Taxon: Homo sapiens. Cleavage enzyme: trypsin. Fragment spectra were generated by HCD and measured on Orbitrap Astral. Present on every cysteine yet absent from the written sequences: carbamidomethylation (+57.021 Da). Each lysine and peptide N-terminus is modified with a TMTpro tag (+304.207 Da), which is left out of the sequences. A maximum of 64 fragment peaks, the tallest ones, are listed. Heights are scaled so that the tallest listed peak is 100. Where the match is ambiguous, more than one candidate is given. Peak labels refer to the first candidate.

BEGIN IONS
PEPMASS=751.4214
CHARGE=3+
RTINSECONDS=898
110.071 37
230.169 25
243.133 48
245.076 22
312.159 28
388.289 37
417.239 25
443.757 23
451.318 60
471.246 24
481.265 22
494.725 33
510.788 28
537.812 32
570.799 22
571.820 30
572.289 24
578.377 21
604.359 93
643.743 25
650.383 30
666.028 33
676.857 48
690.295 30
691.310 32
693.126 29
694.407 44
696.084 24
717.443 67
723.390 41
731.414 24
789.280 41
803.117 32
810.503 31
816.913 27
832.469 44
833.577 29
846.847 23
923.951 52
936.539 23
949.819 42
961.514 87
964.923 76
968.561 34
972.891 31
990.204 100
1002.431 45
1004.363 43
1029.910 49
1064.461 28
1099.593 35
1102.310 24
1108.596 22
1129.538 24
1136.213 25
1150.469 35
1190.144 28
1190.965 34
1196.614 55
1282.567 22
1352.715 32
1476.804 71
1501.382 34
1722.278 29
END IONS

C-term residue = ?
Lysine (K).

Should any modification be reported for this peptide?
Modifications to report: none.

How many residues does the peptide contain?
Its length is 14 residues.

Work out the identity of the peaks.
451.32 y1 | 604.36 b3 | 694.41 y3 | 717.44 b4 | 832.47 b5 | 961.51 b6

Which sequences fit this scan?
DALIDELELELDQK
ID confidence: 99%

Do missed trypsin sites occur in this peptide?
It has none.

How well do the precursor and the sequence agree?
The calculated m/z comes out at 751.4221, for an error of -0.9 ppm.

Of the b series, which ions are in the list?
b3, b4, b5 and b6.